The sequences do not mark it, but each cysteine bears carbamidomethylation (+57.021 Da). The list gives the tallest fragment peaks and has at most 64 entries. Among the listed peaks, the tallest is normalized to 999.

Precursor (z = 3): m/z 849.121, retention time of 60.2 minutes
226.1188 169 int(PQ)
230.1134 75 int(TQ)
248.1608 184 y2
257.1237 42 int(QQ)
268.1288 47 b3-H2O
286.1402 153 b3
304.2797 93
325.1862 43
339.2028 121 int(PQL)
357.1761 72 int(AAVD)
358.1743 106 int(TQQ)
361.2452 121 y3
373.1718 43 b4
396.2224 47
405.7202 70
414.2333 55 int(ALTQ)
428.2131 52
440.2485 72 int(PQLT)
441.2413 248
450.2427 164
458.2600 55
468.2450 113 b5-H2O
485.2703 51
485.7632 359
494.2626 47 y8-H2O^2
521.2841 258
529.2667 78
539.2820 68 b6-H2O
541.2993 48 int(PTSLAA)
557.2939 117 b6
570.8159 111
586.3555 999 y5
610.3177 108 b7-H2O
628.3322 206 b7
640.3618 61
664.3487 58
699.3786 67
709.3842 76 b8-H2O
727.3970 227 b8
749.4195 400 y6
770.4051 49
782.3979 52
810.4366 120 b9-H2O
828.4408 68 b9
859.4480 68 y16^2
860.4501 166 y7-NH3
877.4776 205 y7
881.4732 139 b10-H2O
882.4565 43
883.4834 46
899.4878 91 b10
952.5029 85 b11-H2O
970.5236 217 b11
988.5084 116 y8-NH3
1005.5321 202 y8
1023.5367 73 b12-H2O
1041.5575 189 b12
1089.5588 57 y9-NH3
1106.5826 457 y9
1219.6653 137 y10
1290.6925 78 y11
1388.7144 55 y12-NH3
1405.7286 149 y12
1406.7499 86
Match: SPTSLAAVTAAAVDALTQQYPQLTK
How sure: confident
Alternatives: none close
Mods: none | Molecular formula: C112H185N29O38 | Monoisotopic mass: 2544.3435 Da | Explained intensity: 75% | Backbone bonds with an ion: 19 of 24 | Protein match: Eukaryotic translation initiation factor 2A (TGGT1_204160, S7W354) | Taxon: Toxoplasma gondii | Measured neutral mass: 2544.341 Da | Stretches of unproven order: S1-T3, L5-A6, P21-Q22, T24-K25

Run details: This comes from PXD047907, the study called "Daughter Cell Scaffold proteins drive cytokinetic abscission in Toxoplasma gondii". Taxonomy: Toxoplasma gondii GT1. The sample was digested using trypsin. Instrument | Q Exactive.